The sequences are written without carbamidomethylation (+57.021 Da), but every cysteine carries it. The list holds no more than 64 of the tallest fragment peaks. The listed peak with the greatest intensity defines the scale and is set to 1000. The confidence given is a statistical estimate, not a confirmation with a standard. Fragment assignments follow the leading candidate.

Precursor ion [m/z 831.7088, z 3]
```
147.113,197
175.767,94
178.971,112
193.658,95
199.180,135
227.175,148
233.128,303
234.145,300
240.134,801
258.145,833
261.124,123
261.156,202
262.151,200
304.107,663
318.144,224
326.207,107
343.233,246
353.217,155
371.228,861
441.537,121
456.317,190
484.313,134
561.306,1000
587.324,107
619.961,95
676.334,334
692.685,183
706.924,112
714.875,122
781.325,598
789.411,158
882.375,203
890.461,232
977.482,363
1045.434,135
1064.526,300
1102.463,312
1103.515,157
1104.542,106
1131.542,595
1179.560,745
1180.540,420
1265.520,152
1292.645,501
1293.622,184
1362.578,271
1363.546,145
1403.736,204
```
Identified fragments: y2 262.15 | y6 781.33 | y7 882.38 | y8 1045.43 | y9 1102.46 | y10 1265.52 | y11 1362.58 | b10 1131.54
Sequences that fit: {"ELRDFNLDGAPYGYTPFCDSR": 0.90}
Calculated monoisotopic mass: 2492.1067 Da | Backbone bonds with an ion: 7 of 20 | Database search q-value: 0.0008 | Protein match: UDP-glucose ceramide glucosyltransferase-like 1 (UGGT1, A0AAA9TE87) | Location: 1380-1400 | Measured neutral mass: 2492.105 Da | Stretches of unproven order: E1-A10, P16-D19, S20-R21
Probable co-eluting peptide: GSLLIDSSTIDPMVSK (2+, m/z 831.93): y1 147.11 | y2 234.15 | b3 258.15 | b4 371.23 | b5 484.31 | y5 561.31 | y6 676.33 | y7 789.41 | y8 890.46 | y10 1064.53 | y11 1179.56 | y12 1292.65

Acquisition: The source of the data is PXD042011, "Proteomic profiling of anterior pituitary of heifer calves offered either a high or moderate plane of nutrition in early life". Organism: Bos taurus. Digested with trypsin. Acquisition details: instrument Q Exactive HF, fragmentation HCD.